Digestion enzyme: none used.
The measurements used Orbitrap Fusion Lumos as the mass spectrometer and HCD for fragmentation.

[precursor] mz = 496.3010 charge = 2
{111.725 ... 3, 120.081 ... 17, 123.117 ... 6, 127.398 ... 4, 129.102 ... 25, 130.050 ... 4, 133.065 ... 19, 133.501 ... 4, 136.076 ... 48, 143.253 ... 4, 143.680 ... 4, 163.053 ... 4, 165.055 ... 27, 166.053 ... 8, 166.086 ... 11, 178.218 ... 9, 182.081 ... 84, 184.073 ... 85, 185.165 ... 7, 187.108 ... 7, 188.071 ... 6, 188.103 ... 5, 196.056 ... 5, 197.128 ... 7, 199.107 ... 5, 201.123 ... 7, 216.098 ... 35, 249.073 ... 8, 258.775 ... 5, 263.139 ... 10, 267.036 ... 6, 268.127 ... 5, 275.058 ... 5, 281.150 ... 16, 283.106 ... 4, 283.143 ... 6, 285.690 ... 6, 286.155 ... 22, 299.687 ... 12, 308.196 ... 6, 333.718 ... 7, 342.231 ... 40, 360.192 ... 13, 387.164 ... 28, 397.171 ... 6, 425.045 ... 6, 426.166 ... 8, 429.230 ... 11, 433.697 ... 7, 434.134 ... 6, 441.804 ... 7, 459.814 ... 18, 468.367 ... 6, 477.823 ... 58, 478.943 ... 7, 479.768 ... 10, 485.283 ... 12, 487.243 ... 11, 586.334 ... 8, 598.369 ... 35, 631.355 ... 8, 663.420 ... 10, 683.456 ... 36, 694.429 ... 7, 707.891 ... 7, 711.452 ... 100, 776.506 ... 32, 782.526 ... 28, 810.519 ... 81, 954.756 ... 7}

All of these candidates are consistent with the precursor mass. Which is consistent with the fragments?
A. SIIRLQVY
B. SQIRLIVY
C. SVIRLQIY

Answer: B

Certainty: 99%
Marked peaks: b6+ = 711.45 | y1+ = 182.08 | b7+ = 810.52 | immonium Y = 136.08 | a6+ = 683.46 | b2+ = 216.10 | b5+ = 598.37 | y6+ = 776.51 | a7+ = 782.53 | y2+ = 281.15 | b5++ = 299.69 | b4+ = 485.28 | y2-H2O+ = 263.14 | y5+ = 663.42 | b6-NH3+ = 694.43 | a2+ = 188.10